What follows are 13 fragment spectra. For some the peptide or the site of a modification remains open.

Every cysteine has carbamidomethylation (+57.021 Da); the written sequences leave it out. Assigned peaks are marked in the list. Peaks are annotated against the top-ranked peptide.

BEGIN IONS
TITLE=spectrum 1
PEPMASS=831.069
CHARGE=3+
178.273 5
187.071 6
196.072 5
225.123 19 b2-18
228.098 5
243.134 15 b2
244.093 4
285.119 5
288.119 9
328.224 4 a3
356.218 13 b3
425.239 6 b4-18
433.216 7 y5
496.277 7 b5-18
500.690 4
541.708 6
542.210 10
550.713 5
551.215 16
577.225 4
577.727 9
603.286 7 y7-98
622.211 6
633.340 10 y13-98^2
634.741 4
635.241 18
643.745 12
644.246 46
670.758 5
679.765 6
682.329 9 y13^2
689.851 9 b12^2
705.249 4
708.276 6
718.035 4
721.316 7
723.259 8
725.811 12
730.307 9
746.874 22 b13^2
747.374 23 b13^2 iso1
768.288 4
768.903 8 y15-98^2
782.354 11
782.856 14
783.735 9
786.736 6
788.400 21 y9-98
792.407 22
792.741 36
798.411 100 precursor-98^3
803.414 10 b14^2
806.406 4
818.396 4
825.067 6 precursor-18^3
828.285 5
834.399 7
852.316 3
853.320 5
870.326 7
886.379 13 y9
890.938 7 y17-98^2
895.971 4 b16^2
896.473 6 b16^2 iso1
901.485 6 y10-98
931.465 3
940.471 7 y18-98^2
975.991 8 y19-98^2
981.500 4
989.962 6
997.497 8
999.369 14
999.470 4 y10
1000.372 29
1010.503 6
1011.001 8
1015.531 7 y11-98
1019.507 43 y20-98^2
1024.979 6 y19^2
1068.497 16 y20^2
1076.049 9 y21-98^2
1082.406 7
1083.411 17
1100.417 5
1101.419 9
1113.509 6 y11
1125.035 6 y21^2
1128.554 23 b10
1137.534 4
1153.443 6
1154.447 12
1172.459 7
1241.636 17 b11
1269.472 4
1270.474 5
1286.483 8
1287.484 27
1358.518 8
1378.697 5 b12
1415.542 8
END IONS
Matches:
1. (+42.01)-SLISAVEDRDIHNIGKTS(+79.97)GGGSR - 65%
2. (+42.01)-SLISAVEDRDIHNIGKT(+79.97)SGGGSR - 35%
The fragments leave the site open.

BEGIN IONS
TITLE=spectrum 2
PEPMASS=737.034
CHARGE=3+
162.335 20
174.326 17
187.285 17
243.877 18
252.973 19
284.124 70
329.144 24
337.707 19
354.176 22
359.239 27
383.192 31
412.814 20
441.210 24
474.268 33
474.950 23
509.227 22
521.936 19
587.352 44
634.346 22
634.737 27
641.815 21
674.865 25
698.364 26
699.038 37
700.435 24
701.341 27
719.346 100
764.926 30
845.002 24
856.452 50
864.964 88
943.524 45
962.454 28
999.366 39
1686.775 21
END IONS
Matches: unassigned

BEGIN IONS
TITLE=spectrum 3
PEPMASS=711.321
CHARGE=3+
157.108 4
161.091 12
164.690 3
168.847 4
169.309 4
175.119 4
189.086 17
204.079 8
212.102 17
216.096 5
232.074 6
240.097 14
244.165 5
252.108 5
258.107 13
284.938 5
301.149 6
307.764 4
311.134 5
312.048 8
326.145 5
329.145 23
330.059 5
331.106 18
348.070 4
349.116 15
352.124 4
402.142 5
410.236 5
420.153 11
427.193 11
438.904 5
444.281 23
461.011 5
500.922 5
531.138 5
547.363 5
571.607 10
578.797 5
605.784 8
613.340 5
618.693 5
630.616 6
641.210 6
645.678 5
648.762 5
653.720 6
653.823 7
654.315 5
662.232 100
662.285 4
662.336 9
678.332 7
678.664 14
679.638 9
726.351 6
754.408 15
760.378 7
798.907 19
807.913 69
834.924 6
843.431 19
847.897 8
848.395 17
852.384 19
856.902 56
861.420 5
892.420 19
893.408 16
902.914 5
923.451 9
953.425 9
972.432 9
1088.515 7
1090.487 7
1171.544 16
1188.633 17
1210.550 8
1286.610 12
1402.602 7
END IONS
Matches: no peptide assigned

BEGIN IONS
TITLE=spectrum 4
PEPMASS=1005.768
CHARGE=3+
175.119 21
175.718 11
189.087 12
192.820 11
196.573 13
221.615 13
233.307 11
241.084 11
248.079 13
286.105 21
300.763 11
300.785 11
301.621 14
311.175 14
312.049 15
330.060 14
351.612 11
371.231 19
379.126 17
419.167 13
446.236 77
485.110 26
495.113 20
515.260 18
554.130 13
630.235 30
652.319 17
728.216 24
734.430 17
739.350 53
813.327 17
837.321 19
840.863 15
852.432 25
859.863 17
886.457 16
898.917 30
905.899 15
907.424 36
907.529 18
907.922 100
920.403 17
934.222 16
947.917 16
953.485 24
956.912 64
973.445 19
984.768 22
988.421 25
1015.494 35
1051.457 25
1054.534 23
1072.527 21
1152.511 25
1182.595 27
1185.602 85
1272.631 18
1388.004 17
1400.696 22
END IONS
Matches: no confident match

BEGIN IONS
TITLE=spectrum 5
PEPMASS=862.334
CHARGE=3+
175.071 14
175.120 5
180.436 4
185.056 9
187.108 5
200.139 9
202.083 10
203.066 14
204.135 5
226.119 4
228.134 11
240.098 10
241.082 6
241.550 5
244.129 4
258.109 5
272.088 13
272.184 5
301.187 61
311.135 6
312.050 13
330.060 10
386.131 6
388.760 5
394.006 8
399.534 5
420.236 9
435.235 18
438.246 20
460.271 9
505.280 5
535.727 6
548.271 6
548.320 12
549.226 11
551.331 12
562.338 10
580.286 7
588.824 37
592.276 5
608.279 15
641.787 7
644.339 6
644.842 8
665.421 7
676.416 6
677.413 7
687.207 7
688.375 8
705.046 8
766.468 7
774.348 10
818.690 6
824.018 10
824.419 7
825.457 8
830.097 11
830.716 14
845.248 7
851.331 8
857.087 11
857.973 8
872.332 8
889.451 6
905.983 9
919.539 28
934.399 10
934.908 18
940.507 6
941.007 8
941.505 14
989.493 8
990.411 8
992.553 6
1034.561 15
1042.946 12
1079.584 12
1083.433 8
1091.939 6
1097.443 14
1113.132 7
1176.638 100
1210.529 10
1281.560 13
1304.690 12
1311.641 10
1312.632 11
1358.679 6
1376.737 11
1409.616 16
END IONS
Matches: not identified

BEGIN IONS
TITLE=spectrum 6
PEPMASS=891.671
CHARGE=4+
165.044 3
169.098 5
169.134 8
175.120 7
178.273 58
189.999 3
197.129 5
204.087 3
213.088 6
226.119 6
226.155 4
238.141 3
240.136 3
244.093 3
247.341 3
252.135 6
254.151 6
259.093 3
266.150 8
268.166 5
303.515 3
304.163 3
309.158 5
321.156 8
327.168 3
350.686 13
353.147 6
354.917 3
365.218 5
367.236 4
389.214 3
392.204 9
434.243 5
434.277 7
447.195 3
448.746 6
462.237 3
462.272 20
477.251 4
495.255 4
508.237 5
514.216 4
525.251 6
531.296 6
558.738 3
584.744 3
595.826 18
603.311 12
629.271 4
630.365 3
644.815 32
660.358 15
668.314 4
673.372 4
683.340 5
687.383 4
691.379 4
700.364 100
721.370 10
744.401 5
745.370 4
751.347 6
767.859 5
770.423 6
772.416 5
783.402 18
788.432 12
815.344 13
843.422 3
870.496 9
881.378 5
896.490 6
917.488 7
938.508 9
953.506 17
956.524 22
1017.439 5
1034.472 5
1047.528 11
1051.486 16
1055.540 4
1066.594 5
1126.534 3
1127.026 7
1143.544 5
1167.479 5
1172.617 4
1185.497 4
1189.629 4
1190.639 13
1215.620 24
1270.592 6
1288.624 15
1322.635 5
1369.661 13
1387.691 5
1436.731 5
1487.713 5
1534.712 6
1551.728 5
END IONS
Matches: unidentified

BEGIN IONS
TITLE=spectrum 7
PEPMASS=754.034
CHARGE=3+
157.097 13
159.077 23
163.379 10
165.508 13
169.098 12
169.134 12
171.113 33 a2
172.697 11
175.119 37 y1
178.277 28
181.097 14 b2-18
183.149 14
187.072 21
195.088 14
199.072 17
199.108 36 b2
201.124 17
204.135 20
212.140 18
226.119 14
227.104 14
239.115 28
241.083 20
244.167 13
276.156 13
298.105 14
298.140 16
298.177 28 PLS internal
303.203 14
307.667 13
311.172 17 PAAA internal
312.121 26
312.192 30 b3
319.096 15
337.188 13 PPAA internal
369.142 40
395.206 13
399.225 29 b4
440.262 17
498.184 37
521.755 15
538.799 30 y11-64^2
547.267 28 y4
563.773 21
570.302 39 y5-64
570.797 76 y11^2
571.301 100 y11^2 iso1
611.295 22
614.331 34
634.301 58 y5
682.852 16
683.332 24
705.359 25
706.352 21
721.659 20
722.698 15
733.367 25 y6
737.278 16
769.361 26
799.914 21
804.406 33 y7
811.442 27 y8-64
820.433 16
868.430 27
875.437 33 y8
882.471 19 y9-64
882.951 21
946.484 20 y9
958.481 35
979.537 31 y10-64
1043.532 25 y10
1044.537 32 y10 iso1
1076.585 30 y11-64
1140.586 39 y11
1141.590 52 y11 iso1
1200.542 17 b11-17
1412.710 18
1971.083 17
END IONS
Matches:
1. TPLSPS(+79.97)PMKTPPAAAVSPM(+15.99)QR - 85%
2. TPLSPSPMKT(+79.97)PPAAAVSPM(+15.99)QR - 10%
The fragments leave the site open.
Order taken from the database: T1-P2, P5-T10, P18-Q20

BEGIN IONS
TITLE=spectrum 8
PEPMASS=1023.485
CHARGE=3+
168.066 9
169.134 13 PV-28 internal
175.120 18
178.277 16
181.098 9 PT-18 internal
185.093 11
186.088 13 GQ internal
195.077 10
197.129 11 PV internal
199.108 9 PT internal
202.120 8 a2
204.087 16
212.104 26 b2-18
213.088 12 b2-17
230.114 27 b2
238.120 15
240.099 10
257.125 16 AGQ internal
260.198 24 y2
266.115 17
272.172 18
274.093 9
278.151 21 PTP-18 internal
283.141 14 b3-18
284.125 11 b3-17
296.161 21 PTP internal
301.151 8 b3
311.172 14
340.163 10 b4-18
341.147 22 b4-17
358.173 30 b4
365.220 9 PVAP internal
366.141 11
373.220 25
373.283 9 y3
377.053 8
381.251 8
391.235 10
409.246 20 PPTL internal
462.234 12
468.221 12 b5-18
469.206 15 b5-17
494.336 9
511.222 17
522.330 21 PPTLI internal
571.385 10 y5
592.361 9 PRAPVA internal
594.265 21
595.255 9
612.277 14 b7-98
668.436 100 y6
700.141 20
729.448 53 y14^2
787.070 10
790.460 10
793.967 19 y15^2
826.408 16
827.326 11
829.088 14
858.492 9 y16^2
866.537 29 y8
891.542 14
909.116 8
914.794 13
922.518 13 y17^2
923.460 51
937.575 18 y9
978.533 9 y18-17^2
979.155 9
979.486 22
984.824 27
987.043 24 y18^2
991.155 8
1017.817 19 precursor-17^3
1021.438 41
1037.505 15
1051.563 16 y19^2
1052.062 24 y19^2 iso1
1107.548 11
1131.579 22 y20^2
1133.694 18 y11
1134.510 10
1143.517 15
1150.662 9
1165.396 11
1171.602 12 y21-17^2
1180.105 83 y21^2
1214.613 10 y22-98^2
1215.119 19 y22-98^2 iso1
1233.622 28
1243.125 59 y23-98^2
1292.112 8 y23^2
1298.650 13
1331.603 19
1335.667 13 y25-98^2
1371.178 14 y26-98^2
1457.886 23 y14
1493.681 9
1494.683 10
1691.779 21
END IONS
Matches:
1. QTAGQGS(+79.97)PCEEQEEPRAPVAPTPPTLIK - 99%
Order taken from the database: Q1-T2, G6-S7, P15-A17, P18-V19, P21-T22, P24-T25, I27-K28

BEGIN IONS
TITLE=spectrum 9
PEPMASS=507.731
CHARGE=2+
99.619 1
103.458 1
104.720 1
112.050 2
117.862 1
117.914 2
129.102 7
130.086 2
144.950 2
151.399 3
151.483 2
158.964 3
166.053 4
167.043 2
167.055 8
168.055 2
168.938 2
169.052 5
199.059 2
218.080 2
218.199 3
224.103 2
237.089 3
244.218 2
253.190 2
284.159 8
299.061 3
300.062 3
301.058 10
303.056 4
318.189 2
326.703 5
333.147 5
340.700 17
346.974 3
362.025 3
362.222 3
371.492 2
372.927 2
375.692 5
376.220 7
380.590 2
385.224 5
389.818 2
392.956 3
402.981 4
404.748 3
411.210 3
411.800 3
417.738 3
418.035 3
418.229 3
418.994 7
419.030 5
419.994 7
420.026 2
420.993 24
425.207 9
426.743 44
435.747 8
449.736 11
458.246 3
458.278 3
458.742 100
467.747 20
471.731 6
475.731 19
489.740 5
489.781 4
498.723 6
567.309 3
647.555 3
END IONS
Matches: not identified

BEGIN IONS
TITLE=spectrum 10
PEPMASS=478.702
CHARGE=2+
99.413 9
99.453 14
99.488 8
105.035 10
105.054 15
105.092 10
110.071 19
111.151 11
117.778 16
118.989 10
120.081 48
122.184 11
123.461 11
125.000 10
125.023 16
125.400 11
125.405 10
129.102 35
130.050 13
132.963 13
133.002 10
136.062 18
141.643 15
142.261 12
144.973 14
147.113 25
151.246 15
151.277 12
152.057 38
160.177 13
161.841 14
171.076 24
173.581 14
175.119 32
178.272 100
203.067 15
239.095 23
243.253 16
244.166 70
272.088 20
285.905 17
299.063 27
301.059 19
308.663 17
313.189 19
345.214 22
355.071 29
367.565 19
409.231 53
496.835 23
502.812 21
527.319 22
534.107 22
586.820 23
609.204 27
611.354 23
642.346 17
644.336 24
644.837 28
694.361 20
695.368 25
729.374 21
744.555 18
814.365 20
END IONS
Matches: none found

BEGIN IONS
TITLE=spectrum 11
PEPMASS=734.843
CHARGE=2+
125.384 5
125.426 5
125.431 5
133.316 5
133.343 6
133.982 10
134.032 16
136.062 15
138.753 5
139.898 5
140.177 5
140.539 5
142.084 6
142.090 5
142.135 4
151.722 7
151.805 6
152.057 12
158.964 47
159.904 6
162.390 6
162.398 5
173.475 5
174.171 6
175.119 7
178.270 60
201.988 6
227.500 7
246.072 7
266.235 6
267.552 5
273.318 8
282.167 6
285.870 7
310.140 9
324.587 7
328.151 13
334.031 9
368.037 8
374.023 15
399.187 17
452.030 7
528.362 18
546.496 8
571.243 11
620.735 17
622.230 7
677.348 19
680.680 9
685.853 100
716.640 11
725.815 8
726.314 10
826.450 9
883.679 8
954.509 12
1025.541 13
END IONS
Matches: no peptide assigned

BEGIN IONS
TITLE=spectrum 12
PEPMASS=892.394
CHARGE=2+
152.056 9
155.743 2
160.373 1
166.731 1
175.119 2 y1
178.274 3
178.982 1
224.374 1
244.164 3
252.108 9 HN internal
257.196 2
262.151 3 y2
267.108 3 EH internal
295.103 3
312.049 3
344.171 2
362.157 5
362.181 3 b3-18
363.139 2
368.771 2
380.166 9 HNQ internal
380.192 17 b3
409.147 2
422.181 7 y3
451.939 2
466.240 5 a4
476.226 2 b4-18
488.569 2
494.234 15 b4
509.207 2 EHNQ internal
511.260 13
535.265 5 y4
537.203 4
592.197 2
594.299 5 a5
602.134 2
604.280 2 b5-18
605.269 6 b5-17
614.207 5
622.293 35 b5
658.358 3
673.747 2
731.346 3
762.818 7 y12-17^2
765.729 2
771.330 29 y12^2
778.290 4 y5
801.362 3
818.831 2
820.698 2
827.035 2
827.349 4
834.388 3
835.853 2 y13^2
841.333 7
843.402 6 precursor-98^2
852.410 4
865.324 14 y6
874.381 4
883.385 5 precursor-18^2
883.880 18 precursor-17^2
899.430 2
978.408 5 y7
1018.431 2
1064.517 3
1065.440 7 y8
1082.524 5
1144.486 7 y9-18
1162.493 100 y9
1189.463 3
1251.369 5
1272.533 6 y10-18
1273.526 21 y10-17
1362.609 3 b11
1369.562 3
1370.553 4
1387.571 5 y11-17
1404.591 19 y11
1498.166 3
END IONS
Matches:
1. LEHNQPSISY(+79.97)ICSR - 99%
Order taken from the database: none

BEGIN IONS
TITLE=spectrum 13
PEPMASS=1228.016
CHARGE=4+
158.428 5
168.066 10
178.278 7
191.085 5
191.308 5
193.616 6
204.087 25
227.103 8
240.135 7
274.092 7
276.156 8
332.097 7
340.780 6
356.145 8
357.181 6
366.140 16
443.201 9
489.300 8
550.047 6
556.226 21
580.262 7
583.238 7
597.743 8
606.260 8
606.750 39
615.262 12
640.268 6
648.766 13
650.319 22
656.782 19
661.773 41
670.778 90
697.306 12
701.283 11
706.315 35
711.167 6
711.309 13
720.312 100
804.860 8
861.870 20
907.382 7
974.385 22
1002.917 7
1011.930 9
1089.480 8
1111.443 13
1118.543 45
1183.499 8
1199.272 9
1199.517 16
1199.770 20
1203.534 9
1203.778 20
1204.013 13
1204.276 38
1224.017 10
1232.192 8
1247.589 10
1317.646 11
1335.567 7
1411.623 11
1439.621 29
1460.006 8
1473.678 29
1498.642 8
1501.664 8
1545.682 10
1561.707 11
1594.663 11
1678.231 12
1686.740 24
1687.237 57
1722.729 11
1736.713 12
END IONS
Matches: unassigned

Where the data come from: Organisms in this study: Saccharomyces cerevisiae and Homo sapiens. Recorded on Orbitrap Fusion Lumos.